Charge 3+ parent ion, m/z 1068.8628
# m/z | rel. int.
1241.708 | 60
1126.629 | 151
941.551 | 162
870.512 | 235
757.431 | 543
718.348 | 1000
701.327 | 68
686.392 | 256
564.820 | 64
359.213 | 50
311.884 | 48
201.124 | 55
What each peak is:
  718.348 y7
  757.431 b5
  686.392 b4
  870.512 b6
  941.551 b7
  1126.629 b9
  701.327 y7-17
  201.124 internal-IS
  359.213 b1
Possible peptides:
- (tmt)-EVIDAIANAISATEGC(cam)SLLDVDPGSSTNR | 0.90
PTMs: a TMT 6/10/11-plex tag on the N-terminus and carbamidomethylation on C16
Error: -4.8 ppm
From protein: Formimidoyltransferase-cyclodeaminase (ftcd, A0A8M1PIL2)
Location: 18-46
Residues whose order the peaks leave open: V2-D4, N8-A9, I10-D22, P23-R29

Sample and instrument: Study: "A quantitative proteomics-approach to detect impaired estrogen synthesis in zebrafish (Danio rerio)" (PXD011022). The sample derives from Danio rerio. Zebrafish were exposed for 21 days to the aromatase inhibitor fadrozole at 0, 0.1, 1 and 10 µg/L in a fish short-term reproduction assay to link aromatase inhibition with reproductive effects. Liver and gonad proteomes of each sex were quantified by TMT-6plex, with the dose groups and replicates pooled into one multiplexed run per tissue. Experimental condition: material: liver; time: 21 days exposure. Proteins were cut into peptides with trypsin. The spectra were recorded on Q Exactive.